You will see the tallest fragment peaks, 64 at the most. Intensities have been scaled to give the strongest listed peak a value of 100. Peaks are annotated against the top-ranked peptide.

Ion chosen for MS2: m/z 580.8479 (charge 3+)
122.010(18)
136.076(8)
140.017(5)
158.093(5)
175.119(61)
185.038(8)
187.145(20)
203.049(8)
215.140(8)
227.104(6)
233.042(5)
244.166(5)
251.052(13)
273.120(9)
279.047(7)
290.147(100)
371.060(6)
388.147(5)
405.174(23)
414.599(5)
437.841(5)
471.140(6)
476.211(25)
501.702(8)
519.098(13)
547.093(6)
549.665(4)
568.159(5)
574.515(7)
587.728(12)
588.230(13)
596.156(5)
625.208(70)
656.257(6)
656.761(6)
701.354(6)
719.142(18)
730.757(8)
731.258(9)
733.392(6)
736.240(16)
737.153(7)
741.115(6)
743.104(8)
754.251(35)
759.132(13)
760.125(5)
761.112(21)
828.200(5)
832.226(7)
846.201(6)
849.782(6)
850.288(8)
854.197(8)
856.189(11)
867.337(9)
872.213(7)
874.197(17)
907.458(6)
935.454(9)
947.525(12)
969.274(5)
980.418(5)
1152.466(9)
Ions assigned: 175.119 y1, 290.147 y2, 405.174 y3, 476.211 y4, 625.208 y5, 754.251 y6, 867.337 y7, 980.418 y8, 279.047 b2, 761.112 b6, 874.197 b7, 158.093 y1-NH3, 273.120 y2-NH3, 388.147 y3-NH3, 736.240 y6-H2O, 547.093 b4-H2O, 743.104 b6-H2O, 856.189 b7-H2O, 969.274 b8-H2O, 251.052 a2, 846.201 a7
Best hit: EC(mmts)C(mmts)HGDLLEC(mmts)ADDR plus an aluminium ion in place of three protons (+23.958 Da), site not determined 90%
Observed mass: 1739.522 Da

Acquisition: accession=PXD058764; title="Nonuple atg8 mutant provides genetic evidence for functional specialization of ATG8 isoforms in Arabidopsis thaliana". In terms of species, the sample is from Arabidopsis thaliana. Sample conditions: strain: Col-0; material: seedlings, 7-day-old; extract: streptavidin pull-down of biotinylated proteins, on-bead trypsin digest. Digestion of the proteins employed trypsin. Tandem mass spectra were obtained on Orbitrap Exploris 480 by means of HCD fragmentation.